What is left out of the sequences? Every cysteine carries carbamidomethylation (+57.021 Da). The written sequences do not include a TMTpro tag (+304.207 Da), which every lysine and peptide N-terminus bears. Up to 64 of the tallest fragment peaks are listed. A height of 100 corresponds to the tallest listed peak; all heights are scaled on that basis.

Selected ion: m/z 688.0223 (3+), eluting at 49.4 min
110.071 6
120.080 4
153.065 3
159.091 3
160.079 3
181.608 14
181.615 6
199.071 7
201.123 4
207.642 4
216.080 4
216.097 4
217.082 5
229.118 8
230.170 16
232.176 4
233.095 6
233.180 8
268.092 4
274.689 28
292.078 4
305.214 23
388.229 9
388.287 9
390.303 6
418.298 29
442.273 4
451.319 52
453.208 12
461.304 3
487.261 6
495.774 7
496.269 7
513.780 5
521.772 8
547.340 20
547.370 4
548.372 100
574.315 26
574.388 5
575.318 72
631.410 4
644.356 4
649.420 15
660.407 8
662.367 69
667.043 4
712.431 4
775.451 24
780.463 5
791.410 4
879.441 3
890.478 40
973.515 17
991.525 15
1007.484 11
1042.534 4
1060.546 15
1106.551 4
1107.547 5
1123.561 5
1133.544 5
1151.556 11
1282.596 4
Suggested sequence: LEDLDTCMMTPK, 0.99
Modifications: only the fixed ones
Explained intensity: 61%
Bonds covered: 11 of 11
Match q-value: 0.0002
Precursor neutral mass: 2061.045 Da
Fragment matches: 548.37 y2; 662.37 b3; 451.32 y1; 890.48 b5; 418.30 b1; 274.69 y2++; 775.45 b4; 305.21 tag ion; 547.34 b2; 973.52 b6-H2O; 649.42 y3; 991.53 b6; 1151.56 b7; 229.12 DL internal; 199.07 DT-H2O internal; 390.30 a1; 233.10 MT internal; 1133.54 b7-H2O; 217.08 DT internal; 1123.56 a7; 780.46 y4; 644.36 b3-H2O; 201.12 DL-CO internal; 1282.60 b8; 631.41 y3-H2O; 292.08 CM internal

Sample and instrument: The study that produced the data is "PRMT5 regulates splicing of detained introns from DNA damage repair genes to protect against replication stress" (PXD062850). The sample was prepared from Homo sapiens. The study asks why Merkel cell carcinoma cells are sensitive to PRMT5 inhibition. Cells were treated with a PRMT5 inhibitor for 4, 8 or 12 days and profiled by multiplexed TMT proteomics, alongside CRISPR screening and transcriptome analysis of detained intron splicing. Urea lysis, reduction and alkylation, chloroform-methanol precipitation, LysC/trypsin digestion, TMT labelling, basic pH reversed-phase fractionation (96 concatenated to 24, 12 analysed), LC-MS/MS on Orbitrap Eclipse. Experimental condition: material: Merkel cell carcinoma cells. Digestion enzyme: trypsin. Fragmentation was carried out by HCD, with Orbitrap Eclipse as the instrument.